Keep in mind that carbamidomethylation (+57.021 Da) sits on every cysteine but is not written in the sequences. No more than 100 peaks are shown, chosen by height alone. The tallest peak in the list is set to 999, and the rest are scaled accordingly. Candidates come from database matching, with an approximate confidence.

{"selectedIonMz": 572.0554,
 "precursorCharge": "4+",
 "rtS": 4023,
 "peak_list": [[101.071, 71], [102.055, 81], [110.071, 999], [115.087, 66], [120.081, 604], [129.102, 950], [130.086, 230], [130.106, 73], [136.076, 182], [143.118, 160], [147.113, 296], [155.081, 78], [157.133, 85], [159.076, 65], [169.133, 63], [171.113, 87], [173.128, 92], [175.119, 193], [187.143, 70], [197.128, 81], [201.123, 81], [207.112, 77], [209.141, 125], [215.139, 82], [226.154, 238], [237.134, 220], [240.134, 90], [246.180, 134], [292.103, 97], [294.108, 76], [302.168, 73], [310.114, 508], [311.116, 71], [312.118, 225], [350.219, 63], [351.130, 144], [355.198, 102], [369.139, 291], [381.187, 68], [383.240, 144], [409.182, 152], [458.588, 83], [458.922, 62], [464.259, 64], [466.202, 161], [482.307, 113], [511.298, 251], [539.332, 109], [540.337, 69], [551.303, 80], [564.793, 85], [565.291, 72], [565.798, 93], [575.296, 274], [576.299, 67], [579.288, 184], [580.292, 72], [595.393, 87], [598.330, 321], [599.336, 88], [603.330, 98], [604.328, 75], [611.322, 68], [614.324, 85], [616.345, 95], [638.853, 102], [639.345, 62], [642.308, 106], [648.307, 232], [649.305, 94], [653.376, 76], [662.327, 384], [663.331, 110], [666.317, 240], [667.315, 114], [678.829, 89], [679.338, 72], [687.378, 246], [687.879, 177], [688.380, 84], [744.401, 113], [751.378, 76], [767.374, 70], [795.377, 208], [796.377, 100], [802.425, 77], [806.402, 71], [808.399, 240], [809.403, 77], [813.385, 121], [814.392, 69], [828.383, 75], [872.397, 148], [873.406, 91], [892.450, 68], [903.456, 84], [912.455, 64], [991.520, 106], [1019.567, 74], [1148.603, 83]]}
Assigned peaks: 147.113 (y1 +K), 246.180 (y2 +V), 383.240 (y3 +H), 482.307 (y4 +V), 595.393 (y5 +L), 1019.567 (y9), 1148.603 (y10 +E), 638.853 (y11^2+ +K), 687.378 (y12^2+ +P), 458.588 (y12^3+), 310.114 (b3 +N(+0.98)GH), 409.182 (b4 +V), 466.202 (b5 +G), 579.288 (b6 +I), 666.317 (b7 +S), 813.385 (b8 +F), 912.455 (b9 +V), 129.102 (y1-H2O), 130.086 (y1-NH3), 565.798 (y10-H2O^2+), 292.103 (b3-H2O), 648.307 (b7-H2O), 795.377 (b8-H2O), 381.187 (a4), 350.219 (int HLV), 355.198 (int PKE), 642.308 (int PKETGE), 102.055 (immonium E), 110.071 (immonium H), 120.081 (immonium F), 130.106 (y1-H2O 13C), 311.116 (b3 13C), 458.922 (y12^3+ 13C), 580.292 (b6 13C), 667.315 (b7 13C), 687.879 (y12^2+ 13C), 688.380 (y12^2+ 13C2), 796.377 (b8-H2O 13C), 814.392 (b8 13C)
Leading candidate: N(+0.98)GHVGISFVPKETGEHLVHVK
ID confidence: 99%
Other possibilities: none in contention
Elemental formula: C103H161N29O30
Matched intensity: 51%
Bond coverage: 15 of 20
Source protein: Filamin-A (FLNA, P21333)
Residues whose order the peaks leave open: N1-H3, T13-H16

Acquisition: Biological source: Homo sapiens. Sample conditions: material: fibroblast cells; treatment: interleukin 1-beta; extract: nuclear protein fraction; method: data-dependent LC-MS/MS, Q Exactive, label-free. The digesting enzyme was trypsin. Fragmentation was carried out by HCD.